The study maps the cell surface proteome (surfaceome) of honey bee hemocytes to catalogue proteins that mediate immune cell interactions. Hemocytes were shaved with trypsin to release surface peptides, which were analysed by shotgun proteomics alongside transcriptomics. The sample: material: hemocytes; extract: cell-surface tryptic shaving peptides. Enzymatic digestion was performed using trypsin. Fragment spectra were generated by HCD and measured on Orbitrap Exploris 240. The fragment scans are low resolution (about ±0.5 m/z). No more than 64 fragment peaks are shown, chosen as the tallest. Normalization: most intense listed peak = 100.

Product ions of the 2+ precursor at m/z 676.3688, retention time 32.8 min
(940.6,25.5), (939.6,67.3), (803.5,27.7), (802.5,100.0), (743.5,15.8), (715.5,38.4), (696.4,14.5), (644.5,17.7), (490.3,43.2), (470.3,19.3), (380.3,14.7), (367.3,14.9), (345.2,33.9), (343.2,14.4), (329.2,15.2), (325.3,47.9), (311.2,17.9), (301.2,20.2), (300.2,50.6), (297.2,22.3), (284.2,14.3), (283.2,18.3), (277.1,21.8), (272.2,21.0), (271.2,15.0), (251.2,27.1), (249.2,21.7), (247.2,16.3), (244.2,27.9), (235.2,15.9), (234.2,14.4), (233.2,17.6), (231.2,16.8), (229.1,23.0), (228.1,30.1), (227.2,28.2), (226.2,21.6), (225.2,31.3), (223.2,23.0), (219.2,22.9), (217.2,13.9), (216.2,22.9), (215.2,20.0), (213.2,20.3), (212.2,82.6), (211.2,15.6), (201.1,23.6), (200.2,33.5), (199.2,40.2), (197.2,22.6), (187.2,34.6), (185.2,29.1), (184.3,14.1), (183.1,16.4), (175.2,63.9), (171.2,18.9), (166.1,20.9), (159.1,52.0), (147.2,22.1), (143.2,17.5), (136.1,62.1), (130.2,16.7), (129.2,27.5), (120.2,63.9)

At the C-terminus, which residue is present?
Arginine [R].

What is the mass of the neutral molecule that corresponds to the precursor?
It is 1350.723 Da, since (m/z − 1.00728) × 2 gives that value.

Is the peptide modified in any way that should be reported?
No, none.

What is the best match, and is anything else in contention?
ADLIHSAAVALDR 99%

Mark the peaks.
- a2, 159.1
- y1, 175.2
- b2, 187.2
- a3 or y2-H2O, 272.2
- b3, 300.2
- y9²⁺, 470.3
- y6, 644.5
- y7, 715.5
- y8, 802.5
- y8+i, 803.5
- y9, 939.6
- y9+i, 940.6